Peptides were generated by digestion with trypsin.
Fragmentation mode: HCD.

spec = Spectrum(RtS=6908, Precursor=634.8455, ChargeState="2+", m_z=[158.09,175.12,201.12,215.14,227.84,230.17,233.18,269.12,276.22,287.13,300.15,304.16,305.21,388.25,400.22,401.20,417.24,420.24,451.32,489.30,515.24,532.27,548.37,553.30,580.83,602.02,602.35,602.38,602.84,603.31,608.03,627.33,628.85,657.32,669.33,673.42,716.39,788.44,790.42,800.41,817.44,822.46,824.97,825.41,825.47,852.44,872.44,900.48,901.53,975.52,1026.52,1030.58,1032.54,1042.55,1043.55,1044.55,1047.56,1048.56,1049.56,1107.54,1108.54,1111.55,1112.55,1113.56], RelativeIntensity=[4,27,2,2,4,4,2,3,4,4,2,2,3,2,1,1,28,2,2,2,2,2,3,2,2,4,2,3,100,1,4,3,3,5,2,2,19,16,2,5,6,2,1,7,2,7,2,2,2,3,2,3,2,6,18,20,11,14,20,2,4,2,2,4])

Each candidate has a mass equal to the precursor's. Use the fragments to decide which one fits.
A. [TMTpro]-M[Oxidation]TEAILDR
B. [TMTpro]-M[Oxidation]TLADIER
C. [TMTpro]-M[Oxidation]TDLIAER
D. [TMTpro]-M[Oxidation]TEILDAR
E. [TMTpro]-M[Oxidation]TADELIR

The answer is B, [TMTpro]-M[Oxidation]TLADIER. Matched ions (b and y): 4 for A, 9 for B, 5 for C, 4 for D and 4 for E.

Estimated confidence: confident, 99%
Fragment matches:
y1-NH3 158.09
y1 175.12
y2-NH3 287.13
LAD internal 300.15
y2 304.16
whole tag 305.21
y3-NH3 400.22
TLAD internal 401.20
y3 417.24
b2-CH4SO 489.30
y4-NH3 515.24
y4 532.27
b2 553.30
b3-CH4SO 602.38
prec-CH4SO++ 602.84
y5 603.31
b4-CH4SO 673.42
y6 716.39
b5-CH4SO 788.44
y7-NH3 800.41
y7 817.44
b5 852.44
b6-CH4SO 901.53